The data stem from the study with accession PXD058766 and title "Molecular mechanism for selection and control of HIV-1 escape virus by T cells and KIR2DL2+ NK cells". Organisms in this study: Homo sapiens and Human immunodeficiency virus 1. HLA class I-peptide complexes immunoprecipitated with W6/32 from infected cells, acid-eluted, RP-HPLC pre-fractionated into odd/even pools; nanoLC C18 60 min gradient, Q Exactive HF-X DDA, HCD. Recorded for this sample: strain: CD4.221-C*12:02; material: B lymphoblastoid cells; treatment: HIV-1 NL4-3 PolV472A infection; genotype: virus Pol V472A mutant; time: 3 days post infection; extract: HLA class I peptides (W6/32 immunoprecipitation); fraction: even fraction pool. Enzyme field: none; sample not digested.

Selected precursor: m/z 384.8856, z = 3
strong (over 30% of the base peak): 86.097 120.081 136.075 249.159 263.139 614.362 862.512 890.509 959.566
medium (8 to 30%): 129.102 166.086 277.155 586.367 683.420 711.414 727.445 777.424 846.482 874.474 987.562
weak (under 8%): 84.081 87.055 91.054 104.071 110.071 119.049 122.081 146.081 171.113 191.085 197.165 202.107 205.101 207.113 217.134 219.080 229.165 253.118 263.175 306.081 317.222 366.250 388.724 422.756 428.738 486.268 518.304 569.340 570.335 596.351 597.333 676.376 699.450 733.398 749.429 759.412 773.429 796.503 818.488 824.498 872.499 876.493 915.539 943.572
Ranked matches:
1. YIKDRTLPF (99%)
Modified residues: none
Molecular formula: C55H85N13O14
Monoisotopic mass: 1151.6339 Da
Precursor error: +0.9 ppm
Intensity explained: 65%
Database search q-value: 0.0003
Source protein: Disintegrin and metalloproteinase domain-containing protein 10 (ADAM10, O14672)
Position in protein: 143-151
Protein's organism: Homo sapiens
Observed mass: 1151.635 Da
Residues whose order the peaks leave open: Y1-I2, K3-R5
Peaks accounted for: {"166.09": "y1", "263.14": "y2", "876.49": "y7", "277.16": "b2", "676.38": "b5", "777.42": "b6", "890.51": "b7", "987.56": "b8", "759.41": "b6-H2O", "872.50": "b7-H2O", "249.16": "a2", "749.43": "a6", "862.51": "a7", "959.57": "a8", "486.27": "int DRTL", "84.08": "imm. K-NH3", "86.10": "imm. L/I", "120.08": "imm. F", "136.08": "imm. Y"}